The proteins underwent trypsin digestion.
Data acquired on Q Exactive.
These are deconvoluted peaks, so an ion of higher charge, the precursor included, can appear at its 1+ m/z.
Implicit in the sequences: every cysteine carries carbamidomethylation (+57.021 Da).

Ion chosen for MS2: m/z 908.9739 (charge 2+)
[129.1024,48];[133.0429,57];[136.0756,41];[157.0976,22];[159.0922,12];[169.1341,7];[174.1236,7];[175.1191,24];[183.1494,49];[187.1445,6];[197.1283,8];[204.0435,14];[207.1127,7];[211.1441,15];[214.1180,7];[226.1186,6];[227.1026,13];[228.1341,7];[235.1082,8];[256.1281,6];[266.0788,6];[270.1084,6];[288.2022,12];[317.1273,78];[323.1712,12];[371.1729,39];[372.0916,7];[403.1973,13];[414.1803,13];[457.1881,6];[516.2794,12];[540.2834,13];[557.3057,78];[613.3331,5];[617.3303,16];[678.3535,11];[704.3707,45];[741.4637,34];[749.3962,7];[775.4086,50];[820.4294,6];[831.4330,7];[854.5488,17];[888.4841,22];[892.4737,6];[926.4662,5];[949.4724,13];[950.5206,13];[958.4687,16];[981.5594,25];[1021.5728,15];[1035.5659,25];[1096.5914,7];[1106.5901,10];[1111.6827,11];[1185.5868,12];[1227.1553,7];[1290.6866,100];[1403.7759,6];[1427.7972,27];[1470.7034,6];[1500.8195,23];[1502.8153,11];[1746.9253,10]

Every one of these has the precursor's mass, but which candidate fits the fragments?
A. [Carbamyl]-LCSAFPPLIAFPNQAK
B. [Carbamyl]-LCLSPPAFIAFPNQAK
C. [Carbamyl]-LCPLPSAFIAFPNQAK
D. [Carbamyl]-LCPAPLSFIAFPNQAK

(C)
b and y ions matched to peaks: 7 for A, 9 for B, 12 for C and 10 for D.

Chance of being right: 90%
Annotated peaks: {"y5": 557.31, "y6": 704.37, "y7": 775.41, "y8": 888.48, "y9": 1035.57, "y10": 1106.59, "y12": 1290.69, "y13": 1403.78, "y14": 1500.82, "b1": 157.10, "b2": 317.13, "b3": 414.18, "y5-NH3": 540.28, "a1": 129.10, "int PL-CO": 183.15, "int PL": 211.14, "int PSA": 256.13, "int CPL": 371.17, "int PSAF": 403.20, "int PSAFI": 516.28, "int PLPSAF": 613.33, "imm. C(cam)": 133.04}